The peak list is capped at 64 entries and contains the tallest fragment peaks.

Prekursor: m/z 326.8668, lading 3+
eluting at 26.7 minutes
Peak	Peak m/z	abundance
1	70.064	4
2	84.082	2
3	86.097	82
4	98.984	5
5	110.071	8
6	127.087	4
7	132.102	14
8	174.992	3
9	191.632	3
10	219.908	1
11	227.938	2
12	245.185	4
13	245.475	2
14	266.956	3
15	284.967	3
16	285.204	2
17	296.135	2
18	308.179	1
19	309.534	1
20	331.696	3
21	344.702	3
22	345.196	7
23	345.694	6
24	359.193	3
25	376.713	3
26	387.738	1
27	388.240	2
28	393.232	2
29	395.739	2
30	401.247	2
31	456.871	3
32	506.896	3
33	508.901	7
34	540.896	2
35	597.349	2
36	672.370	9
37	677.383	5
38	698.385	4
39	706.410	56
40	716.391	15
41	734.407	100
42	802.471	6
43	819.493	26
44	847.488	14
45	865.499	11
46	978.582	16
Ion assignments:
132.10 → y(1) +L
245.19 → y(2) +L
597.35 → b(6)
734.41 → b(7) +H
847.49 → b(8) +L
716.39 → b(7)-18
359.19 → b(7)-17^2
127.09 → a(2)
706.41 → a(7)
819.49 → a(8)
978.58 → precursor
285.20 → internal RK
296.14 → internal GTH
677.38 → internal PRKGTH
70.06 → imm. P
84.08 → imm. K-17
86.10 → imm. L/I
110.07 → imm. H
Leading candidate: GPRKGTHLL
Conf.: strong
Not ruled out: nothing close
Mods: none
Monoisotopic mass: 977.5770 Da
Mass error: +1.6 ppm
Share of listed intensity explained: 78%
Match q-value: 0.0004
Species: Homo sapiens
Observed mass: 977.579 Da

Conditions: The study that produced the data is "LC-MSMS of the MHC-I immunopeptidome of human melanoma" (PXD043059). The sample comes from Homo sapiens. Sample conditions: extract: MHC class I immunoprecipitated peptides. Digestion enzyme: none used. Tandem mass spectra were obtained on orbitrap.